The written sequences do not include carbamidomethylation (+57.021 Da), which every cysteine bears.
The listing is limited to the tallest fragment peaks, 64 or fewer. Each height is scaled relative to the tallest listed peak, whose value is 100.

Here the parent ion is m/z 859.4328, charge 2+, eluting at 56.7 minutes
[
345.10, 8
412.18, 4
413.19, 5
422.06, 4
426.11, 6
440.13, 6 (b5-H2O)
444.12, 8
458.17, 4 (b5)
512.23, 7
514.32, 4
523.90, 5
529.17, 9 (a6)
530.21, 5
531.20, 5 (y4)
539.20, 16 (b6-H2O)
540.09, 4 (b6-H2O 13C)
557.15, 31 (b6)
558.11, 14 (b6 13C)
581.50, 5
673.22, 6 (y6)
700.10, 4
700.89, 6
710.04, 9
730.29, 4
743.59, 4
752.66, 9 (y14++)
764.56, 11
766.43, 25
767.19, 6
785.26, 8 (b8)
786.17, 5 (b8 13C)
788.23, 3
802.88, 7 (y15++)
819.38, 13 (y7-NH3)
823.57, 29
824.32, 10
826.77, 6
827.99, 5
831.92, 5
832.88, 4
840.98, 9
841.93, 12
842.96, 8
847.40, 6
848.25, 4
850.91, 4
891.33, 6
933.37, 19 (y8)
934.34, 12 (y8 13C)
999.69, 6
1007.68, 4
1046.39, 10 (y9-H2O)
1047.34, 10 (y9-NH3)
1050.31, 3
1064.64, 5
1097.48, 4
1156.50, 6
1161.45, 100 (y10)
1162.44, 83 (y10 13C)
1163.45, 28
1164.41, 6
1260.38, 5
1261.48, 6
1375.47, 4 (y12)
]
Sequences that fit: {"ITGADVPMPYAANLER": "99%"}
Error: +0.3 ppm; Matched intensity: 55%; Bond coverage: 8 of 15; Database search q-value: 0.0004; Residues whose order the peaks leave open: G3-A4, P7-M8, P9-Y10, N13-R16

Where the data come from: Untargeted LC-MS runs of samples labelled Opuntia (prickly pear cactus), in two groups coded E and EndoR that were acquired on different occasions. Enzyme: trypsin. Fragmentation mode: CID. MS2 resolution: low (0.5 m/z tolerance).